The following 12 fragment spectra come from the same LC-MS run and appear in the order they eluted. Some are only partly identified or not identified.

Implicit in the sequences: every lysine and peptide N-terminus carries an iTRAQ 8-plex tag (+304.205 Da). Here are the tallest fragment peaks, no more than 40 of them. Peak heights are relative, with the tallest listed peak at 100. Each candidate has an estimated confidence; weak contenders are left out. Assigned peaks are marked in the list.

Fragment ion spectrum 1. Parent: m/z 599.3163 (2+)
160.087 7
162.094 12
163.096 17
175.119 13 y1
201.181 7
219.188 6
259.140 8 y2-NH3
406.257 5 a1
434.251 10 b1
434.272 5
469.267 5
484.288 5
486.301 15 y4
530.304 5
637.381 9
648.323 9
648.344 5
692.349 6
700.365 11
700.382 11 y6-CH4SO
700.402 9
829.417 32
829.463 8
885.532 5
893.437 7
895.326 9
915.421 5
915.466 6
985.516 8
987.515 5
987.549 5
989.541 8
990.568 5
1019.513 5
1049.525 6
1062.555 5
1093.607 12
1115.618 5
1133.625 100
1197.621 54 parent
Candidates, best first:
- EM(+15.99)MPITR (confidence 55%)
- EMM(+15.99)PITR (confidence 35%)
Protein match: Chemotaxis protein CheW (TEU_11665, A0A097QWQ7)

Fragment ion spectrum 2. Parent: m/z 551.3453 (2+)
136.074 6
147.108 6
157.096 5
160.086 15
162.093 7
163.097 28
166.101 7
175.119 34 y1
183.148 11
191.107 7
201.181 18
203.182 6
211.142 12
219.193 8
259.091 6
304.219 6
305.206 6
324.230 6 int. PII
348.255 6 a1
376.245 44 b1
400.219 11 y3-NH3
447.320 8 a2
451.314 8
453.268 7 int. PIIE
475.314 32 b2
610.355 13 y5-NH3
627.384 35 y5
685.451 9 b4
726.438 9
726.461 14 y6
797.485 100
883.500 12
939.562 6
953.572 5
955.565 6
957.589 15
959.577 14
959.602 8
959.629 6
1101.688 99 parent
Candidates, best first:
- AVPIIER (confidence 98%)
Modified residues: only the fixed ones

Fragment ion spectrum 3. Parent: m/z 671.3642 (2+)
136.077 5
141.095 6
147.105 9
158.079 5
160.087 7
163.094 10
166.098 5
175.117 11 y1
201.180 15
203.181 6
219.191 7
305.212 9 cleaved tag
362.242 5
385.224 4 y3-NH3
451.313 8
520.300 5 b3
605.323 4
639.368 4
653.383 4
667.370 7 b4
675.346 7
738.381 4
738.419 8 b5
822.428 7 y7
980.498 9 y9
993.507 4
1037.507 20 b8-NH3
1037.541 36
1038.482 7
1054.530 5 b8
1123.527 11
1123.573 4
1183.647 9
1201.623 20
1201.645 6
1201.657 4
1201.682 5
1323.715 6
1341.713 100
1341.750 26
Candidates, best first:
- GGTFAMANLR (confidence 99%)
Modified residues: only the fixed ones; Protein match: prolyl oligopeptidase (TEU_09560, A0A097QVR2)

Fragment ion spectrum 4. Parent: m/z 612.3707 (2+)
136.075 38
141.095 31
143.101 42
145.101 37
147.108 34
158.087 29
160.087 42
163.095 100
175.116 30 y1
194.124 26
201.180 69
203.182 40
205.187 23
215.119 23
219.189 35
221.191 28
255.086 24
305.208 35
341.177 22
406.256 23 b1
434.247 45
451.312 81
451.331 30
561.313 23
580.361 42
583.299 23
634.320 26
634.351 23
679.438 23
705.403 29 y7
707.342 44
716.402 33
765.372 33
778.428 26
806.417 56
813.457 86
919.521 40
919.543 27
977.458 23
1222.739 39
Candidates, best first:
- TIGVIGFGR (confidence 90%)
Modified residues: only the fixed ones; Protein match: 3-phosphoglycerate dehydrogenase (TEU_01745, A0A097QRQ9)

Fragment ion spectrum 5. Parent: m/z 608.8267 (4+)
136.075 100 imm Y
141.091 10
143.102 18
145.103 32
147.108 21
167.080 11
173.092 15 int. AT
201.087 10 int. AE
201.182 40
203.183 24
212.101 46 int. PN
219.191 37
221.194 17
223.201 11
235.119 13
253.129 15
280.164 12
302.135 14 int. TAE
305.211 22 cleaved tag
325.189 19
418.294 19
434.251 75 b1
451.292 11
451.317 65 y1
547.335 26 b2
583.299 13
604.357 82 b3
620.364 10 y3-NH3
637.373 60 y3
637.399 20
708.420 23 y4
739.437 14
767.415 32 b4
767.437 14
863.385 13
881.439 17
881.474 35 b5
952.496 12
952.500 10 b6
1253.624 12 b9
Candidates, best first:
- ELGYNATAEFPNLAGEK (confidence 99%)
Modified residues: only the fixed ones; Protein match: C/D box methylation guide ribonucleoprotein complex aNOP56 subunit (TEU_00595, A0A097QR59)

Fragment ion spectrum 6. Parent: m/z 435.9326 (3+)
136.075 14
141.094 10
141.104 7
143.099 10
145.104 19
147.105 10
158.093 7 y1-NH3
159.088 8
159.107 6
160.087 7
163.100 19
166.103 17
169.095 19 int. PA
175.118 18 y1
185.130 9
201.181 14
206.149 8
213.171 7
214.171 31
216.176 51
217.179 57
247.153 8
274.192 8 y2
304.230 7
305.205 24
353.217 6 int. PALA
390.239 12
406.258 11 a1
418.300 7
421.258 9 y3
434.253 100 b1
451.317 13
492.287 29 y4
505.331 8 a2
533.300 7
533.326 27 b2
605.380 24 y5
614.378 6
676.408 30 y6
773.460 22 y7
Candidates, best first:
- EVPALAFVR (confidence 99%)
Modified residues: only the fixed ones; Protein match: DUF835 domain-containing protein (TEU_00830, A0A097QRA7)

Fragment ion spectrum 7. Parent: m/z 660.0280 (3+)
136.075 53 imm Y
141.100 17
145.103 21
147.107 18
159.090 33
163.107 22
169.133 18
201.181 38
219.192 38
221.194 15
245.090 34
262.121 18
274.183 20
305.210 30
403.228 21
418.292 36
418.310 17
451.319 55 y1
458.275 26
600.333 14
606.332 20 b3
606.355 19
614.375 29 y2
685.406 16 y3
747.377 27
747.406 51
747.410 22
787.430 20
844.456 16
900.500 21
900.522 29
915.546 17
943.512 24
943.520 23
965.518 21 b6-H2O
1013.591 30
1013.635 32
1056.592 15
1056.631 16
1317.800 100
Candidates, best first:
- ATEYLTFYAYK (confidence 90%)
Modified residues: only the fixed ones; Protein match: Vitamin B12-dependent ribonucleotide reductase (TEU_03710, A0A097QSP7)

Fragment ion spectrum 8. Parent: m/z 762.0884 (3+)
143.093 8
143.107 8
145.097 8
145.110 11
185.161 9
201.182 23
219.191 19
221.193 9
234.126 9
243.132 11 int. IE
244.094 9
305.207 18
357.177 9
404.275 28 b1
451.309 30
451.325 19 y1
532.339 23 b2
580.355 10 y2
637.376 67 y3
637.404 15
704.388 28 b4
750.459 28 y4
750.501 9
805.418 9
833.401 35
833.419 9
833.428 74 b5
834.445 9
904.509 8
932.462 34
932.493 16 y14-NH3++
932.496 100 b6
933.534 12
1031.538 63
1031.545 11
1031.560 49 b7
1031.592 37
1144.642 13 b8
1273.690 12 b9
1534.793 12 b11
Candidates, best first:
- VQGDEVVIENFLGEK (confidence 99%)
Modified residues: only the fixed ones; Protein match: Large ribosomal subunit protein uL6 (rpl6, A0A097QTF7)

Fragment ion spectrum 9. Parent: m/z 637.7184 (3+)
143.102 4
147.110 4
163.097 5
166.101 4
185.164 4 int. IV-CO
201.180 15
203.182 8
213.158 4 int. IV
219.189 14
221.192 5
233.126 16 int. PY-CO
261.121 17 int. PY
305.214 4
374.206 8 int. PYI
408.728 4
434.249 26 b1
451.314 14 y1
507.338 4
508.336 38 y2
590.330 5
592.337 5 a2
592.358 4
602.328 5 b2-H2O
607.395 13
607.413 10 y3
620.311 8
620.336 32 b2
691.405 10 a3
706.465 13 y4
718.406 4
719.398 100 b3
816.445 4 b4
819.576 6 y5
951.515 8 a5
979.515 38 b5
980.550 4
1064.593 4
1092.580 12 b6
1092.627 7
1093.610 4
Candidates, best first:
- EWVPYIIVVGK (confidence 99%)
Modified residues: only the fixed ones; Protein match: Threonine--tRNA ligase (thrS, A0A097QUL0)

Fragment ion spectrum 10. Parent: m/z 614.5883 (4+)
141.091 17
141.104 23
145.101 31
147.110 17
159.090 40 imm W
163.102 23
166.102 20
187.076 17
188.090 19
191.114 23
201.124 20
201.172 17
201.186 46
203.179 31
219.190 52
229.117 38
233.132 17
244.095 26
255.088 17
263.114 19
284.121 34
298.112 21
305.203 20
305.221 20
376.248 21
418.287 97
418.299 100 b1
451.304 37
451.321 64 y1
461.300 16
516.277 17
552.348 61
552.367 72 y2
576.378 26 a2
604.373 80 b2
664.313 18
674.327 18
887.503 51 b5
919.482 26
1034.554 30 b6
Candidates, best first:
- LWPADFIVEGEDQVTK (confidence 90%)
Modified residues: only the fixed ones; Protein match: Isoleucine--tRNA ligase (ileS, A0A097QSS4)

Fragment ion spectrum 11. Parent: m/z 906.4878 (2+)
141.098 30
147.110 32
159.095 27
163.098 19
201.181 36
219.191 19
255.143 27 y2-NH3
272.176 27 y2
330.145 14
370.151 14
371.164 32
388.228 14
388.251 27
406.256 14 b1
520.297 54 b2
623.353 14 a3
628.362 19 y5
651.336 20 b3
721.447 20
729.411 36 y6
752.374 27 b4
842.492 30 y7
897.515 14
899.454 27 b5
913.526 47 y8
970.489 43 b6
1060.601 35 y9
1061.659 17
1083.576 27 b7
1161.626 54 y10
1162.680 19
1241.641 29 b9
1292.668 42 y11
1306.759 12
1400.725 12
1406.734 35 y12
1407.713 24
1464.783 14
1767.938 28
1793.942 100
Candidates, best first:
- TNMTFALTGWLPR (confidence 99%)
Modified residues: only the fixed ones; Protein match: A-type ATP synthase subunit I (TEU_03105, A0A097QSF4)

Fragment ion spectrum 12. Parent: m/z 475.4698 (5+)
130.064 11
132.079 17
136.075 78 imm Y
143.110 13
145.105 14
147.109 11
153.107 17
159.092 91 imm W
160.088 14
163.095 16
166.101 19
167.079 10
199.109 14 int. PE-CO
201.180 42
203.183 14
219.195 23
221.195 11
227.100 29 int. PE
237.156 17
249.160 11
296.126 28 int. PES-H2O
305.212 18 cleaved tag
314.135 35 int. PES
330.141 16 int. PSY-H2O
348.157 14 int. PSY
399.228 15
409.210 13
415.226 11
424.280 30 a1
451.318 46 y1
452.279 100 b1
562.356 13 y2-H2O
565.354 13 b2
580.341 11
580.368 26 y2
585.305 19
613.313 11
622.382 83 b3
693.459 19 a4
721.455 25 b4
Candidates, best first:
- FIGVPESLWPSYIEK (confidence 90%)
Modified residues: only the fixed ones; Protein match: ABC transporter substrate-binding protein (TEU_08000, A0A097QUX1)

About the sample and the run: This one is from Thermococcus eurythermalis. Cells lysed in urea/thiourea/CHAPS, reduced, alkylated, acetone precipitated, trypsin digested, 8-plex iTRAQ labelled, pooled, SCX fractionated into 20 fractions; nano-LC C18 35 min gradient, TripleTOF 5600 IDA. Digestion was done with trypsin. The peptides were measured on TripleTOF 5600.